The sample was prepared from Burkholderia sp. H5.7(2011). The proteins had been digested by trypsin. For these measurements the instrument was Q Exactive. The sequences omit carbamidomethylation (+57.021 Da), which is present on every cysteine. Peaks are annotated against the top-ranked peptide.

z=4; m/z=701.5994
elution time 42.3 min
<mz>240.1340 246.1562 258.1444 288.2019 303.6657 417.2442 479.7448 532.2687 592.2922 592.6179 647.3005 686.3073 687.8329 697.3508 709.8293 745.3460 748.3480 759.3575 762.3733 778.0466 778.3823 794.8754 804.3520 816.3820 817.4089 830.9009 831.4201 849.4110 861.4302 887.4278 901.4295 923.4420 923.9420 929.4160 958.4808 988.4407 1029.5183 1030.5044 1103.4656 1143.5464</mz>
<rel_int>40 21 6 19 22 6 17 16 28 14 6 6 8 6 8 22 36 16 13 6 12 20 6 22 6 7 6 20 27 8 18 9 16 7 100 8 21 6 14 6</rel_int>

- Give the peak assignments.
  y2 +IR = 288.2019, y3 +E = 417.2442, y4 +D = 532.2687, y5 +D = 647.3005, y6 +T = 748.3480, y7 +L = 861.4302, y8 +P = 958.4808, y8++ = 479.7448, y9 +A = 1029.5183, y10 +N = 1143.5464, y20+++ = 778.0466, y21+++ +D = 816.3820, y22+++ +V = 849.4110, b3 +GSL = 258.1444, b14++ = 762.3733, b15++ +H = 830.9009, b16+++ +N = 592.2922, b17++ +A = 923.4420, b3-H2O = 240.1340, y20+++ isotope = 778.3823, b17++ isotope = 923.9420

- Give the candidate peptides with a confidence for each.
  GSLVDADKTRFDFAHNAPLTDDEIR
Probability correct: 99%